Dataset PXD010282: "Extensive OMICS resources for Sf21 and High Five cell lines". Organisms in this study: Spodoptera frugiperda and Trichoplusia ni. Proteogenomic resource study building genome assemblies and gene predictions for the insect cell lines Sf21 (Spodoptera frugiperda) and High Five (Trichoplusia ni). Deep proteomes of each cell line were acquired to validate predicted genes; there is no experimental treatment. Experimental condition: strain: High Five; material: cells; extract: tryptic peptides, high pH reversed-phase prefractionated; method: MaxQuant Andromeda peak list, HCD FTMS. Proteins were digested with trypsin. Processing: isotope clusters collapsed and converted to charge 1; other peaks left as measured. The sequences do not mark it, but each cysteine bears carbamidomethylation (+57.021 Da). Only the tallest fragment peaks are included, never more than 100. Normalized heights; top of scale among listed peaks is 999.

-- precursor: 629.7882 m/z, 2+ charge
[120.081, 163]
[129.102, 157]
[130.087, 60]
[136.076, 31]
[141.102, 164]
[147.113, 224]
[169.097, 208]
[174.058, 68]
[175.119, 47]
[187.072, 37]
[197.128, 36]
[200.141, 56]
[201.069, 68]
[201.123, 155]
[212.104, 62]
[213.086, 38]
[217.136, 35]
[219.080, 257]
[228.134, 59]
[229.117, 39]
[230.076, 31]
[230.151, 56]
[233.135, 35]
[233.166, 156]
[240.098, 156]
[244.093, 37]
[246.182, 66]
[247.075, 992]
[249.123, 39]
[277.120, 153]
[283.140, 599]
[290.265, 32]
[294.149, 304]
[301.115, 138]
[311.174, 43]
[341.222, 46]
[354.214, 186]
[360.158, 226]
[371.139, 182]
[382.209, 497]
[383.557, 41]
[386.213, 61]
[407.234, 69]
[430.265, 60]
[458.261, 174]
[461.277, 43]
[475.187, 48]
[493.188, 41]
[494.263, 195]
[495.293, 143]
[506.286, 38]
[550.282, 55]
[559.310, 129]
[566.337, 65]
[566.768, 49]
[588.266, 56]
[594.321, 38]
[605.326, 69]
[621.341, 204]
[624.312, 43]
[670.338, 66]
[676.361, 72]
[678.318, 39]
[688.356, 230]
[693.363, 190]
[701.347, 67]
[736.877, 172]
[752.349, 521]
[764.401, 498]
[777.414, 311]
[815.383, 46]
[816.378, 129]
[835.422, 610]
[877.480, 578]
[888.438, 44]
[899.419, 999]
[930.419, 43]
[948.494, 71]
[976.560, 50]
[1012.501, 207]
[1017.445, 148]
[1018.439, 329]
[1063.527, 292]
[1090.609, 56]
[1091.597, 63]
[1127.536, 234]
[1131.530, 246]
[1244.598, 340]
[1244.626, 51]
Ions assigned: y1+ +K = 147.113, y2+ +M(+15.99) = 294.149, y3+ +I = 407.234, y4+ +S = 494.263, y6+ +EE = 752.349, y7+ +F = 899.419, y8+ +I = 1012.501, y9+ +D = 1127.536, b2+ +MD = 247.075, b3+ +I = 360.158, y1-H2O+ = 129.102, y1-NH3+ = 130.087, y2-CH4SO+ = 230.151, y2-NH3+ = 277.120, y4-CH4SO+ = 430.265, y5-CH4SO+ = 559.310, y6-CH4SO+ = 688.356, y7-CH4SO+ = 835.422, y9-CH4SO+ = 1063.527, a2+ = 219.080, Imm-F = 120.081
Sequence: MDIFEESIM(+15.99)K - 99%
Calculated monoisotopic mass: 1257.5621 Da; Intensity explained: 43%; Cleavages seen: 8 of 9; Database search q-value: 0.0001; Protein's organism: Spodoptera frugiperda; Order taken from the database: none